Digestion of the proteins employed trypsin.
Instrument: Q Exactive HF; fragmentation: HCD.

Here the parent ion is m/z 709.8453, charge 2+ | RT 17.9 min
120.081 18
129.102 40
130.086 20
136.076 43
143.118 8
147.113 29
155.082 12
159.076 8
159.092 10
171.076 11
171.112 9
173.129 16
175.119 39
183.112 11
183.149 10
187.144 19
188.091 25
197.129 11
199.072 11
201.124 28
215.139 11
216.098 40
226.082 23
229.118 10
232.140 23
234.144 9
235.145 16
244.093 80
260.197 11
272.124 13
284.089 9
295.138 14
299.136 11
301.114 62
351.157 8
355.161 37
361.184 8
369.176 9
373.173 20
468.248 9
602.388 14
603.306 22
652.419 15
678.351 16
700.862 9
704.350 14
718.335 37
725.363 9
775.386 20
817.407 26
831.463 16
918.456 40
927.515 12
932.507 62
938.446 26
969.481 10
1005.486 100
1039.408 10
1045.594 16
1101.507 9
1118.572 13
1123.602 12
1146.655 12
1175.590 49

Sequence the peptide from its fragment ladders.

Neutral precursor mass: 1417.676 Da, from m/z 709.8453 at charge 2+.

The y ions, taken from the C-terminus, build up from water plus a proton (19.018):
y1 175.119: +156.101 = R
y2 232.140: +57.021 = G
y3 361.184: +129.044 = E
y5 603.306: +242.122 = a mass that would fit E + L/I, or K + N
y6 718.335: +115.029 = D
y7 817.407: +99.072 = V
y8 918.456: +101.049 = T
y9 1005.486: +87.030 = S
y10 1118.572: +113.086 = L/I
y11 1175.590: +57.018 = G
From the last y ion up to MH+: 243.09 = a mass that would fit D + Q, or E + N, or G + W

b series, read from the N-terminus, starting from a proton (1.007):
b2 244.093: +243.086 = a mass that would fit D + Q, or E + N, or G + W
b3 301.114: +57.021 = G

So far the sequence reads (243.086 Da)GLSTVD(242.122 Da)EGR, with masses in place of the unread parts. L = Leu or Ile.

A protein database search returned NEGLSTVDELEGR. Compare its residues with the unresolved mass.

243.086 Da is NE, whose residues add up to 243.086.
242.122 Da is EL, whose residues add up to 242.127.
The whole peptide comes to 1417.669 Da, against 1417.676 measured.

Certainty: 0.99
Fragment annotation:
  1005.486 y9
  244.093 b2
  301.114 b3
  1175.590 y11
  216.098 a2
  918.456 y8
  175.119 y1
  718.335 y6
  201.124 int. LS
  817.407 y7
  226.082 b2-H2O
  232.140 y2
  603.306 y5
  173.129 int. LS-CO
  1118.572 y10
  183.112 int. LS-H2O
  284.089 b3-NH3
  171.112 int. GL
  361.184 y3
  143.118 int. GL-CO
  351.157 y6-NH3++
Further peaks fit a co-eluting peptide: GDVTITNDGATILK (2+, m/z 709.38): y1 147.113, y2 260.197, b3 272.124, b4 373.173, y6 602.388, y8 831.463, y9 932.507, y10 1045.594